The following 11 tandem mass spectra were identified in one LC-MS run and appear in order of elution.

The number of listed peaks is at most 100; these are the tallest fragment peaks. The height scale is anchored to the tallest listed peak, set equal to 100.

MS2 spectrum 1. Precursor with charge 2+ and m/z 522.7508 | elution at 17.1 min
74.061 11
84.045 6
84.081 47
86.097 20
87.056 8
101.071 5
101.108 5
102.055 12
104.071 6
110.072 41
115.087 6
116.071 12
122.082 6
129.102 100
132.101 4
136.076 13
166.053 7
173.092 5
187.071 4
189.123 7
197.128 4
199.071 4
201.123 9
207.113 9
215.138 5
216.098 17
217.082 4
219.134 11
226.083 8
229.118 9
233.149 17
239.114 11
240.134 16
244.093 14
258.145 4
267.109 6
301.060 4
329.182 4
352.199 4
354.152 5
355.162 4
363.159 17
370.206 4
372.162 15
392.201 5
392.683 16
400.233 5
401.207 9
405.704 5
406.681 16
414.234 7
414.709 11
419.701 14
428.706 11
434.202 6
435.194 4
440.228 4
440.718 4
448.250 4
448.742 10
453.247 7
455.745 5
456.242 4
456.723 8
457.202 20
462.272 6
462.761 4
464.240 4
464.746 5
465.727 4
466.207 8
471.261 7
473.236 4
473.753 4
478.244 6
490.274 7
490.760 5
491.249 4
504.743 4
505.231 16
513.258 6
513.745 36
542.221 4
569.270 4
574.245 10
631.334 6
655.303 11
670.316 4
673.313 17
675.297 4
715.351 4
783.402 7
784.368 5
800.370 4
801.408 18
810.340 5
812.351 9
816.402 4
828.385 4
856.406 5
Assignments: 132.10 y1 | 233.15 y2 | 370.21 y3 | 673.31 y6 | 801.41 y7 | 401.21 y7 2+ | 465.73 y8 2+ | 244.09 b2 | 574.25 b5 | 675.30 b6 | 812.35 b7 | 406.68 b7 2+ | 457.20 b8 2+ | 215.14 y2-H2O | 352.20 y3-H2O | 453.25 y4-H2O | 655.30 y6-H2O | 783.40 y7-H2O | 392.20 y7-H2O 2+ | 456.72 y8-H2O 2+ | 226.08 b2-H2O | 355.16 b3-NH3 | 87.06 a1 | 216.10 a2 | 513.75 prec-H2O 2+ | 74.06 imm T | 84.05 imm E-H2O | 84.08 imm K-NH3 | 86.10 imm L/I | 101.11 imm K | 102.06 imm E | 110.07 imm H
ID: NEKSDTHTL (near certain, 99%)
Explained intensity: 43% | Bonds covered: 7 of 8 | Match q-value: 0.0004 | Measured neutral mass: 1043.487 Da

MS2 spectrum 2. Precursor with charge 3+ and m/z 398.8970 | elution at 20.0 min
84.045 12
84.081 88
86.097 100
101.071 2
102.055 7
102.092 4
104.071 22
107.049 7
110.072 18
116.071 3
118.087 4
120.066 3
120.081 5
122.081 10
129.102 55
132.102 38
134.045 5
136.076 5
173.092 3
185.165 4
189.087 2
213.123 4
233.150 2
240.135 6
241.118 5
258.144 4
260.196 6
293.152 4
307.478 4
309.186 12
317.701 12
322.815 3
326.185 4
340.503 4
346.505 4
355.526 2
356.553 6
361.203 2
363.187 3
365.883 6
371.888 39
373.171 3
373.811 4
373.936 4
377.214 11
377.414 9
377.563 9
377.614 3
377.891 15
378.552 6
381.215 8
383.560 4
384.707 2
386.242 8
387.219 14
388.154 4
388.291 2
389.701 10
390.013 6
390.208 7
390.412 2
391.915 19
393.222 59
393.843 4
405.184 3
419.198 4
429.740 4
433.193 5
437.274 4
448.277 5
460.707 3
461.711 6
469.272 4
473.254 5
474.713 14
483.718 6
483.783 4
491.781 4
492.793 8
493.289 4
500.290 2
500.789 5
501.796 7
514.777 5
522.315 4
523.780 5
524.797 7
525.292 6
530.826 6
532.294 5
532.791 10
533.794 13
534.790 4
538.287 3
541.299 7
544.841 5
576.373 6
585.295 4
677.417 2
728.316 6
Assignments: 132.10 y1 | 233.15 y2 | 448.28 y4 | 576.37 y5 | 677.42 y6 | 469.27 y8 2+ | 533.79 y9 2+ | 258.14 b2 | 405.18 b3 | 532.29 b9 2+ | 437.27 y8-CH4SO 2+ | 501.80 y9-CH4SO 2+ | 240.14 b2-H2O | 241.12 b2-NH3 | 388.15 b3-NH3 | 429.74 b7-NH3 2+ | 473.25 b8-NH3 2+ | 523.78 b9-NH3 2+ | 377.56 prec-CH4SO 3+ | 393.22 prec-NH3 3+ | 84.05 imm E-H2O | 84.08 imm K-NH3 | 86.10 imm L/I | 102.06 imm E
ID: KEM(+15.99)LTKKSTL (near certain, 99%)
Explained intensity: 42% | Bonds covered: 8 of 9 | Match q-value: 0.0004 | Measured neutral mass: 1193.669 Da

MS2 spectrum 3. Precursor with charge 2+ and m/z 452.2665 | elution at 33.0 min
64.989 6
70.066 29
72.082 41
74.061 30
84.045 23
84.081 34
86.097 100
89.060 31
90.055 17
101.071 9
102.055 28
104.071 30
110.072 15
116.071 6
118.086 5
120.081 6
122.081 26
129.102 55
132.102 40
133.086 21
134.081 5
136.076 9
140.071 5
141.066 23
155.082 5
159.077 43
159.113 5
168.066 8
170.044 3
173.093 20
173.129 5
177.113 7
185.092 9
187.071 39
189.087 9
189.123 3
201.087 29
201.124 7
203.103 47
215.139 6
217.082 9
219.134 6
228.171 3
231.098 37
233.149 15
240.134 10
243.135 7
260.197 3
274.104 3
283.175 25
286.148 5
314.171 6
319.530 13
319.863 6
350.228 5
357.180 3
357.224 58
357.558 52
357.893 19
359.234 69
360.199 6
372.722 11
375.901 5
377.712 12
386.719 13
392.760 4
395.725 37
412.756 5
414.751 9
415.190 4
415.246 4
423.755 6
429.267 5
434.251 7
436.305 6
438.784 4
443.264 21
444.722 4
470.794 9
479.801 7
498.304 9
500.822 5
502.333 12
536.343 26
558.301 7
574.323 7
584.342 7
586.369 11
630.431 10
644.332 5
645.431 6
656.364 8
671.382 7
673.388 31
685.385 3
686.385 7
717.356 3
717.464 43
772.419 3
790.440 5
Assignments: 132.10 y1 | 233.15 y2 | 502.33 y4 | 630.43 y5 | 717.46 y6 | 359.23 y6 2+ | 423.76 y7 2+ | 187.07 b2 | 274.10 b3 | 558.30 b5 | 671.38 b6 | 386.72 b7 2+ | 215.14 y2-H2O | 350.23 y6-H2O 2+ | 414.75 y7-H2O 2+ | 415.25 y7-NH3 2+ | 377.71 b7-H2O 2+ | 159.08 a2 | 443.26 prec-H2O 2+ | 74.06 imm T | 84.05 imm E-H2O | 84.08 imm K-NH3 | 86.10 imm L/I | 102.06 imm E
ID: GESKRITL (near certain, 99%)
Explained intensity: 36% | Bonds covered: 7 of 7 | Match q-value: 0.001 | Measured neutral mass: 902.518 Da

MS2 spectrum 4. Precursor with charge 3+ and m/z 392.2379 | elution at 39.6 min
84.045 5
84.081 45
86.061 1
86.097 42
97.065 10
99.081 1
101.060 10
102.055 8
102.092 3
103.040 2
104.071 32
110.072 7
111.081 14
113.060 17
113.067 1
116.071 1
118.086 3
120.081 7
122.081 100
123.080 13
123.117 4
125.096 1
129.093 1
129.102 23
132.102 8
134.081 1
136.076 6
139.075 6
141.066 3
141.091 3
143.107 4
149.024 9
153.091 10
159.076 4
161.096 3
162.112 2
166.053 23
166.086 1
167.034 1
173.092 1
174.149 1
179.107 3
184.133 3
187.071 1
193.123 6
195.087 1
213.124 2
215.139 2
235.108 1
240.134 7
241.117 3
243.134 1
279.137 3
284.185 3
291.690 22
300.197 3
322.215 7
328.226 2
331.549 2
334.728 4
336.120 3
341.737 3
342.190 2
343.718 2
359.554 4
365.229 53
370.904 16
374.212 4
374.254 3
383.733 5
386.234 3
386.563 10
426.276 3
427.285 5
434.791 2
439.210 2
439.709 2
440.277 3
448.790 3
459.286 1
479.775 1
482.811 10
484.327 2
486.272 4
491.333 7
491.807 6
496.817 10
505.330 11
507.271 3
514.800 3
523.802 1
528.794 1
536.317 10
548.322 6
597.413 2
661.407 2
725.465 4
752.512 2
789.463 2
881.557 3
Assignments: 166.05 y1 | 279.14 y2 | 548.32 y4 | 661.41 y5 | 789.46 y7 | 459.29 y8 2+ | 523.80 y9 2+ | 386.23 b3 | 448.79 b8 2+ | 505.33 b9 2+ | 215.14 y2-CH4SO | 374.21 y3-H2O | 484.33 y4-CH4SO | 725.47 y7-CH4SO | 427.29 y8-CH4SO 2+ | 491.81 y9-CH4SO 2+ | 514.80 y9-H2O 2+ | 240.13 b2-H2O | 241.12 b2-NH3 | 383.73 b7-NH3 2+ | 440.28 b8-NH3 2+ | 496.82 b9-NH3 2+ | 370.90 prec-CH4SO 3+ | 386.56 prec-NH3 3+ | 84.05 imm E-H2O | 84.08 imm K-NH3 | 86.10 imm L/I | 102.06 imm E
ID: KEKGAIRLLM(+15.99) (near certain, 99%)
Explained intensity: 32% | Bonds covered: 7 of 9 | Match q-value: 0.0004 | Measured neutral mass: 1173.692 Da

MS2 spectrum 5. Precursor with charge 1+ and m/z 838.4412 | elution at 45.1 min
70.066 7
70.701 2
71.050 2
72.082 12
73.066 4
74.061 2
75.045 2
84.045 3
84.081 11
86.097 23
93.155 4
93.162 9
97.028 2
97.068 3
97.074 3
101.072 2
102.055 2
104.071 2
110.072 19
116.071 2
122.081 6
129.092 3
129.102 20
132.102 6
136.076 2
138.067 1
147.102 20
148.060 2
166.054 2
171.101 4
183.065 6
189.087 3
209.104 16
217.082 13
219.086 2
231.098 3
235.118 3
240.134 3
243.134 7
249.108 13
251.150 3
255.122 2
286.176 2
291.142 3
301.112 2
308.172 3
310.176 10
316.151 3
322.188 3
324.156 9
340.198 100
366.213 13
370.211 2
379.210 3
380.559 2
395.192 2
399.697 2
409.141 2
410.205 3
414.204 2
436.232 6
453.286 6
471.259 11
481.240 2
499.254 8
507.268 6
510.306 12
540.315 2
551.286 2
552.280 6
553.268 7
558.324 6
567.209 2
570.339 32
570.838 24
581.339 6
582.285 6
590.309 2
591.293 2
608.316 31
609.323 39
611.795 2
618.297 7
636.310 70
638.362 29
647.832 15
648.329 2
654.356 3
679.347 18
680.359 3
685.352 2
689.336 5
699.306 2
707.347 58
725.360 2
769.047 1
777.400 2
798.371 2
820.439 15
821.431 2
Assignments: 132.10 y1 | 340.20 y3 | 453.29 y4 | 510.31 y5 | 581.34 y6 | 638.36 y7 | 499.25 b6 | 636.31 b7 | 707.35 b8 | 322.19 y3-H2O | 481.24 b6-H2O | 618.30 b7-H2O | 689.34 b8-H2O | 471.26 a6 | 608.32 a7 | 820.44 prec-H2O | 209.10 internal-HA | 251.15 internal-LH | 308.17 internal-GLH | 379.21 internal-AGLH | 84.05 imm E-H2O | 86.10 imm L/I | 102.06 imm E | 110.07 imm H
ID: AEGAGLHAL (near certain, 99%)
Explained intensity: 50% | Bonds covered: 7 of 8 | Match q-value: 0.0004 | Measured neutral mass: 837.434 Da

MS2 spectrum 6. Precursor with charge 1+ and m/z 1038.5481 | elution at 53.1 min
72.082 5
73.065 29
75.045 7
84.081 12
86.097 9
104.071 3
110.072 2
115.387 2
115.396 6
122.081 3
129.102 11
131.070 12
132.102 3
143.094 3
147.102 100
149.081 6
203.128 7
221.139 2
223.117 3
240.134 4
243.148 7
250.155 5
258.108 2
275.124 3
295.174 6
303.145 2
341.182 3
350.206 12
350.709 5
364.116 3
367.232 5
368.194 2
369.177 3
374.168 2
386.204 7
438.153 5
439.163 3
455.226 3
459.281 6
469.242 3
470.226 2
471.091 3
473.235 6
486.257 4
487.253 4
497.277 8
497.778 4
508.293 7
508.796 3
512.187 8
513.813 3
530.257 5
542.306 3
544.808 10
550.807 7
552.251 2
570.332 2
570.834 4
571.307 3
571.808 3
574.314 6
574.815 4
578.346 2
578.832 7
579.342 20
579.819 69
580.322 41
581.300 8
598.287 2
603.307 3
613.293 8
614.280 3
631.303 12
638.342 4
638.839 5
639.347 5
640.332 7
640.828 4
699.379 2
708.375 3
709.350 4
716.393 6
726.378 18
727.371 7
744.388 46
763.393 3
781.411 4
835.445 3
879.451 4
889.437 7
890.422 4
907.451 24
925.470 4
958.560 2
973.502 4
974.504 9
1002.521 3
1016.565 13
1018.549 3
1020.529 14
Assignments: 132.10 y1 | 781.41 y7 | 386.20 b3 | 473.24 b4 | 530.26 b5 | 631.30 b6 | 744.39 b7 | 907.45 b8 | 763.39 y7-H2O | 455.23 b4-H2O | 613.29 b6-H2O | 614.28 b6-NH3 | 726.38 b7-H2O | 889.44 b8-H2O | 890.42 b8-NH3 | 603.31 a6 | 716.39 a7 | 879.45 a8 | 1020.53 prec-H2O | 374.17 internal-QSGT | 84.08 imm K-NH3 | 86.10 imm L/I
ID: KEQSGTIYL (near certain, 99%)
Explained intensity: 25% | Bonds covered: 7 of 8 | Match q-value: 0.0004 | Measured neutral mass: 1037.541 Da

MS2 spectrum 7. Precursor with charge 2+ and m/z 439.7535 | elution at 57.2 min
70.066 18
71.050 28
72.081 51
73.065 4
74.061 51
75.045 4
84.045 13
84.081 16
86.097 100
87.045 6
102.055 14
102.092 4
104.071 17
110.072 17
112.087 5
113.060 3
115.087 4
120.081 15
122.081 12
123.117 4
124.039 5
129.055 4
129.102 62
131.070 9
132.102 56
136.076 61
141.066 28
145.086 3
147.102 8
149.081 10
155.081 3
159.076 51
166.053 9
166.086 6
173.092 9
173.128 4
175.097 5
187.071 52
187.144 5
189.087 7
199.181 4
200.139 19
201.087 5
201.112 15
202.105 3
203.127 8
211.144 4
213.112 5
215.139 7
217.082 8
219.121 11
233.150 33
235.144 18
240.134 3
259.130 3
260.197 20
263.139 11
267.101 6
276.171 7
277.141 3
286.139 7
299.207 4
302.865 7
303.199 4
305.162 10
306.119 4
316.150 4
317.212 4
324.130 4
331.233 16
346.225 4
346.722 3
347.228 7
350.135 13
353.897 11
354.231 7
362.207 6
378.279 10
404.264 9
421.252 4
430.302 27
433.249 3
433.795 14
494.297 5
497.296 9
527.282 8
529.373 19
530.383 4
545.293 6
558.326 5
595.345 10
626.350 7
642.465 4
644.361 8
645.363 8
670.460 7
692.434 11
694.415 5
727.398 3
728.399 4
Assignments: 132.10 y1 | 260.20 y2 | 331.23 y3 | 430.30 y4 | 529.37 y5 | 692.43 y6 | 346.72 y6 2+ | 187.07 b2 | 350.14 b3 | 159.08 a2 | 299.21 internal-VAK | 362.21 internal-YVV | 72.08 imm V | 84.05 imm E-H2O | 84.08 imm K-NH3 | 86.10 imm L/I | 102.06 imm E | 136.08 imm Y
ID: GEYVVAKL (near certain, 99%)
Explained intensity: 42% | Bonds covered: 6 of 7 | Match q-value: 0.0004 | Measured neutral mass: 877.492 Da

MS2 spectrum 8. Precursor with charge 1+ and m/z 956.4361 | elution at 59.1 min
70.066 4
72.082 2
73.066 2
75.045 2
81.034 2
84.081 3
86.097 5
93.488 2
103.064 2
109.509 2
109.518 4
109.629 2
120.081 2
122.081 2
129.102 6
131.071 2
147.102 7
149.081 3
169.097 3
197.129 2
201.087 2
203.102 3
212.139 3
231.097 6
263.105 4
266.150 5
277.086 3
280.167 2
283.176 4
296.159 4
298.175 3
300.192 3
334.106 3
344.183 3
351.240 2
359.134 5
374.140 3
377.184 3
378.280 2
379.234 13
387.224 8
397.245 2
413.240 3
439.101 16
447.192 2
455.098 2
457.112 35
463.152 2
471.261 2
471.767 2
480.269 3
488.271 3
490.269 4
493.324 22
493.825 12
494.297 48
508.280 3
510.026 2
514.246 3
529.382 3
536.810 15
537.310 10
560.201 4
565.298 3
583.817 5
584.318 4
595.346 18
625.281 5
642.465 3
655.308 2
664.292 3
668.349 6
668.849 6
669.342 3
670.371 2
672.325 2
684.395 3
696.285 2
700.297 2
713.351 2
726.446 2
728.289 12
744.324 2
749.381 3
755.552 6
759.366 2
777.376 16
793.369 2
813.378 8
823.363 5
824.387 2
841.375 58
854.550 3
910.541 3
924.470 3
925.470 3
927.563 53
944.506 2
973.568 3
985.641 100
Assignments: 300.19 y3 | 397.25 y4 | 494.30 y5 | 334.11 b3 | 463.15 b4 | 560.20 b5 | 728.29 b7 | 841.38 b8 | 379.23 y4-H2O | 664.29 b7-CH4SO | 777.38 b8-CH4SO | 823.36 b8-H2O | 700.30 a7 | 813.38 a8 | 266.15 internal-PPA | 374.14 internal-M(+15.99)EP | 70.07 imm P | 86.10 imm L/I
ID: GEM(+15.99)EPPALP (near certain, 99%)
Explained intensity: 28% | Bonds covered: 6 of 8 | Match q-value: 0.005 | Measured neutral mass: 955.429 Da

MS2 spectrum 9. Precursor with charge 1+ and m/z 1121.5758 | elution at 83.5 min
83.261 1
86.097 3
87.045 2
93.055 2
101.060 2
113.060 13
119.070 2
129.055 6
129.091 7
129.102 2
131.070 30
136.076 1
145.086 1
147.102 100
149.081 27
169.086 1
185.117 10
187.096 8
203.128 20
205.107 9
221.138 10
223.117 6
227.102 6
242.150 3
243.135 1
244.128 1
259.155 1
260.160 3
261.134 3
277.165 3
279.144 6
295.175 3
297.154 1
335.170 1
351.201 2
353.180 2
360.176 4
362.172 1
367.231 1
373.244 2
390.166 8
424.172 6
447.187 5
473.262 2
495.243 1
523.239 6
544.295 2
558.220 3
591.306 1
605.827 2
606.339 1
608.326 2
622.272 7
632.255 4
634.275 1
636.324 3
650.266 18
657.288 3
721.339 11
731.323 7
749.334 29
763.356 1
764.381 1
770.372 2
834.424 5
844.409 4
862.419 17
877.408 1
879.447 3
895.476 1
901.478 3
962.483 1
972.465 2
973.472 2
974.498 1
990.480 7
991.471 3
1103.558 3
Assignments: 260.16 y2 | 373.24 y3 | 879.45 y7 | 243.14 b2 | 650.27 b5 | 749.33 b6 | 862.42 b7 | 990.48 b8 | 242.15 y2-H2O | 991.47 y8-NH3 | 632.26 b5-H2O | 731.32 b6-H2O | 844.41 b7-H2O | 972.47 b8-H2O | 622.27 a5 | 721.34 a6 | 834.42 a7 | 962.48 a8 | 1103.56 prec-H2O | 86.10 imm L/I | 136.08 imm Y | 973.47 b8-H2O M+1
ID: IEEDYVIQL (near certain, 99%)
Explained intensity: 28% | Bonds covered: 5 of 8 | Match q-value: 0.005 | Measured neutral mass: 1120.569 Da

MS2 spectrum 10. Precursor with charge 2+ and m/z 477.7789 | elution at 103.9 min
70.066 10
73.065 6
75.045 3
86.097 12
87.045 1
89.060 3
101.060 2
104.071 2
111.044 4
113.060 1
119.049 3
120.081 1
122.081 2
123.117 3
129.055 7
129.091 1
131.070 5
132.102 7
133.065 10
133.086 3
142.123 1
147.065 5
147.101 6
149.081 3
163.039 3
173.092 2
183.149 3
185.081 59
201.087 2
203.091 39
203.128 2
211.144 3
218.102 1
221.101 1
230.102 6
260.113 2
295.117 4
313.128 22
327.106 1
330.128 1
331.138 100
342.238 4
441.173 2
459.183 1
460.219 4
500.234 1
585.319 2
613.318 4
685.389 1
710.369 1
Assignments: 132.10 y1 | 342.24 y3 | 201.09 b2 | 330.13 b3 | 500.23 b5 | 613.32 b6 | 710.37 b7 | 173.09 a2 | 585.32 a6 | 70.07 imm P | 86.10 imm L/I
ID: AEELGLPIL (very likely, 90%)
Explained intensity: 13% | Bonds covered: 6 of 8 | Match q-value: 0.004 | Measured neutral mass: 953.543 Da

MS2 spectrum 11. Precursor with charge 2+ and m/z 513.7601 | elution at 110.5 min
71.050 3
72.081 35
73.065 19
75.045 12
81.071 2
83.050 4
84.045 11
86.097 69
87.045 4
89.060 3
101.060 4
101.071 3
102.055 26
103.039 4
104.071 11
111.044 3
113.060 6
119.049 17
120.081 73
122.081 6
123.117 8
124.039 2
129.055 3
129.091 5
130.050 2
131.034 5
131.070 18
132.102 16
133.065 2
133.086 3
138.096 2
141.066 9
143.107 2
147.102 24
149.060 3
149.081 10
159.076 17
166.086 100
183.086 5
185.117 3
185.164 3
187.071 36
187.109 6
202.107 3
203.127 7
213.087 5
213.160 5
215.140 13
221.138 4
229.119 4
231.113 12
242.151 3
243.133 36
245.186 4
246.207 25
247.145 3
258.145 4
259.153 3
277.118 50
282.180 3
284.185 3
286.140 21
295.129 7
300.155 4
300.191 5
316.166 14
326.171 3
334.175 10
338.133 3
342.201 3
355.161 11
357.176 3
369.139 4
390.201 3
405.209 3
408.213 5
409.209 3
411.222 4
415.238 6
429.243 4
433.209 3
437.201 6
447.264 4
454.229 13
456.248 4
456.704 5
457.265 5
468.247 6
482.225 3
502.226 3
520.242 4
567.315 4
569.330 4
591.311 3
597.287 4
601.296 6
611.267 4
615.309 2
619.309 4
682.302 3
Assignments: 166.09 y1 | 295.13 y2 | 408.21 y3 | 187.07 b2 | 286.14 b3 | 433.21 b4 | 520.24 b5 | 619.31 b6 | 277.12 y2-H2O | 390.20 y3-H2O | 502.23 b5-H2O | 601.30 b6-H2O | 159.08 a2 | 258.15 a3 | 591.31 a6 | 185.16 internal-VL-CO | 187.11 internal-SV | 213.16 internal-VL | 215.14 internal-LE-CO | 229.12 internal-EV | 243.13 internal-LE | 247.15 internal-VF | 282.18 internal-SVL-H2O | 300.19 internal-SVL | 316.17 internal-VFS-H2O | 334.18 internal-VFS | 342.20 internal-VLE | 72.08 imm V | 84.05 imm E-H2O | 86.10 imm L/I | 102.06 imm E | 120.08 imm F
ID: GEVFSVLEF (near certain, 99%)
Explained intensity: 59% | Bonds covered: 7 of 8 | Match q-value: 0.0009 | Measured neutral mass: 1025.506 Da

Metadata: Species: Homo sapiens. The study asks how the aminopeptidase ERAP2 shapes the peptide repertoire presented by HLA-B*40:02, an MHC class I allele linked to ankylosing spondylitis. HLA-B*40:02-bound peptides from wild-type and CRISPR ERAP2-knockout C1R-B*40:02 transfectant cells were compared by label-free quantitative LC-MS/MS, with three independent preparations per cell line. Recorded for this sample: strain: HMy2.C1R transfected with HLA-B*40:02; material: B lymphoblastoid cells; extract: HLA class I-bound peptides (W6/32 immunoaffinity, acid elution). These peptides were analyzed without prior protease digestion. Instrument: Q Exactive (fragmentation by HCD).